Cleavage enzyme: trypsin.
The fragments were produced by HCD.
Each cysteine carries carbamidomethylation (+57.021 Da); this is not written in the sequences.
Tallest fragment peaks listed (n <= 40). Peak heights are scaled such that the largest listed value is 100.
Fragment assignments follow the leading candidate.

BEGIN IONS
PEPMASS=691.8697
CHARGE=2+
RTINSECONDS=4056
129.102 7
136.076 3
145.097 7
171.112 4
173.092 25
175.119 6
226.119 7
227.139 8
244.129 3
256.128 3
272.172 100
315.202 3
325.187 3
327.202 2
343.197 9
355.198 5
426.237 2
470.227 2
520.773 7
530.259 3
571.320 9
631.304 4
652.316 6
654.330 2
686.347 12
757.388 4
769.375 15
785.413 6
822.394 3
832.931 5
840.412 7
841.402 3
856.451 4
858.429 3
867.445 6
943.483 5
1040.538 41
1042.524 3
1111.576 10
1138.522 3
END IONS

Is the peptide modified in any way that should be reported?
Yes, the peptide is modified: deamidation on N9.

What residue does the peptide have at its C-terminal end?
That is arginine (R).

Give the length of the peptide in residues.
14 residues.

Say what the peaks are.
175.119: y1 +R | 272.172: y2 +P | 571.320: y5 +LAD | 686.347: y6 +N(+0.98) | 785.413: y7 +V | 856.451: y8 +A | 943.483: y9 +S | 1040.538: y10 +P | 520.773: y10^2 | 173.092: b2 +TA | 343.197: b4 +VA | 325.187: b4-H2O | 145.097: a2 | 315.202: a4 | 171.112: int. AV | 256.128: int. APS | 355.198: int. VAPS | 470.227: int. PSAVN(+0.98)

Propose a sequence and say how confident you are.
  TAVAPSAVN(+0.98)LADPR - 99%

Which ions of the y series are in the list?
y1, y2, y5, y6, y7, y8, y9 and y10.

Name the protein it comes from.
Serine/arginine repetitive matrix protein 2 (SRRM2, Q9UQ35), residues 2275 to 2288.

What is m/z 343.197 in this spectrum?
m/z 343.197 is b4: the first 4 residues (TAVA), charge 1+.